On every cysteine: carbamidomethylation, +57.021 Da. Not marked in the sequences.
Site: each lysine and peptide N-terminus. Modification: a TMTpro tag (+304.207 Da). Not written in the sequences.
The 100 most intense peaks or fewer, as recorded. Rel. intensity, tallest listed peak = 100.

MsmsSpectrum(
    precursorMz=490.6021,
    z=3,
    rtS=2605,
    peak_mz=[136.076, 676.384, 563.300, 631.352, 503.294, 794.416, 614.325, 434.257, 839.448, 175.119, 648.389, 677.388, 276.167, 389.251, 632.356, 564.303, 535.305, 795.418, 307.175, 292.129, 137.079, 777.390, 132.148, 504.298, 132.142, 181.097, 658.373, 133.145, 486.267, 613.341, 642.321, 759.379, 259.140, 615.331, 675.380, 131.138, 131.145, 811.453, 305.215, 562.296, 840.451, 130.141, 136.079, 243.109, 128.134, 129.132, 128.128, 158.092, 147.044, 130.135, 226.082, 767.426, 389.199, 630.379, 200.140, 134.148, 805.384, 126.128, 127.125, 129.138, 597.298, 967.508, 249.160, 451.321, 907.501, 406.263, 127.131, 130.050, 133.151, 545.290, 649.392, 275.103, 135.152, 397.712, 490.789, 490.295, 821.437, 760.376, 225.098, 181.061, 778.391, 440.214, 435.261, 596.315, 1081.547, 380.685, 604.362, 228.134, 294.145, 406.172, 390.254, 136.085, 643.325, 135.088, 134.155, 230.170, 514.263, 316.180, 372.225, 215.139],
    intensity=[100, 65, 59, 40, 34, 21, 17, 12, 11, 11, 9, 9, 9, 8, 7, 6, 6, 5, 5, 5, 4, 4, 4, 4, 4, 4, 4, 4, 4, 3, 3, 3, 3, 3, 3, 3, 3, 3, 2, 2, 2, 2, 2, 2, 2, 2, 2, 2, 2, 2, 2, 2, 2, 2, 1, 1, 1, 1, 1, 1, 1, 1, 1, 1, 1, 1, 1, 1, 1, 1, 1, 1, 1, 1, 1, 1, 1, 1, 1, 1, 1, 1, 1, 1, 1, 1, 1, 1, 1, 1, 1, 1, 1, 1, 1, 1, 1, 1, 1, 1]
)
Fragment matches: 126.128 is tag reporter | 127.125 is tag reporter | 127.131 is tag reporter | 128.128 is tag reporter | 128.134 is tag reporter | 129.132 is tag reporter | 129.138 is tag reporter | 130.135 is tag reporter | 130.141 is tag reporter | 131.138 is tag reporter | 131.145 is tag reporter | 132.142 is tag reporter | 132.148 is tag reporter | 133.145 is tag reporter | 133.151 is tag reporter | 134.148 is tag reporter | 134.155 is tag reporter | 135.152 is tag reporter | 136.076 is imm Y | 137.079 is imm Y isotope | 158.092 is y1-NH3 | 175.119 is y1 | 200.140 is NL-CO internal | 215.139 is LT internal | 228.134 is NL internal | 243.109 is QN internal | 259.140 is y2-NH3 | 276.167 is y2 | 292.129 is YQ internal | 305.215 is cleaved tag | 307.175 is y5-H2O²⁺ | 316.180 is y5²⁺ | 372.225 is y3-NH3 | 389.199 is y6-NH3²⁺ | 389.251 is y3 | 390.254 is y3 isotope | 397.712 is y6²⁺ | 406.172 is YQN internal | 406.263 is a1 | 434.257 is b1 | 435.261 is b1 isotope | 486.267 is y4-NH3 | 503.294 is y4 | 504.298 is y4 isotope | 535.305 is a2 | 545.290 is b2-H2O | 563.300 is b2 | 564.303 is b2 isotope | 613.341 is y5-H2O | 614.325 is y5-NH3 | 615.331 is y5-NH3 isotope | 631.352 is y5 | 632.356 is y5 isotope | 648.389 is a3 | 649.392 is a3 isotope | 658.373 is b3-H2O | 676.384 is b3 | 677.388 is b3 isotope | 777.390 is y6-NH3 | 778.391 is y6-NH3 isotope | 794.416 is y6 | 795.418 is y6 isotope | 811.453 is a4 | 821.437 is b4-H2O | 839.448 is b4 | 840.451 is b4 isotope | 907.501 is y7 | 967.508 is b5 | 1081.547 is b6
Putative peptide: EELYQNLTR
Posterior probability: 0.99
Precursor mass error: -0.1 ppm | Intensity explained: 92% | Bonds covered: 8 of 8 | Source protein: Spectrin alpha chain, non-erythrocytic 1 (Sptan1, P16546) | Protein's organism: Mus musculus | Measured neutral mass: 1468.784 Da

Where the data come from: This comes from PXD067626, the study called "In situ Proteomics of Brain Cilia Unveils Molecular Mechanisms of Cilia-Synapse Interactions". The sample originates from Mus musculus. The sample: extract: streptavidin-enriched biotinylated proteins; fraction: fraction 5. Digested with trypsin. Fragmentation by HCD.